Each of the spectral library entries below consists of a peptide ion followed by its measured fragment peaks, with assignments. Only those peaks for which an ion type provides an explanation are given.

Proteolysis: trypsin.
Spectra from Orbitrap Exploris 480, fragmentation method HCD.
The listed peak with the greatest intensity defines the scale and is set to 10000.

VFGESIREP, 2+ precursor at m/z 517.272
787.399 10000 (y7)
120.081 5375 (immonium F)
219.150 4974 (a2)
934.480 2768 (y8)
601.334 1922 (y5)
730.378 1120 (y6)
247.144 1071 (b2)
102.055 580 (immonium E)
116.072 472 (y1)
508.276 453 (parent-H2O++)
201.125 451 (int. SI)
467.742 429 (y8++)
Probability correct: 0.98

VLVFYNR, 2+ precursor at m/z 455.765
698.366 10000 (y5)
185.166 6392 (a2)
599.296 5903 (y4)
213.161 3816 (b2)
811.448 1915 (y6)
452.226 1582 (y3)
175.120 1339 (y1)
120.081 1193 (immonium F)
136.077 665 (immonium Y)
272.138 479 (y2-NH3)
219.151 463 (int. VF-CO)
247.146 351 (int. VF)
289.164 330 (y2)
158.093 299 (y1-NH3)
312.229 213 (b3)
Probability correct: 0.99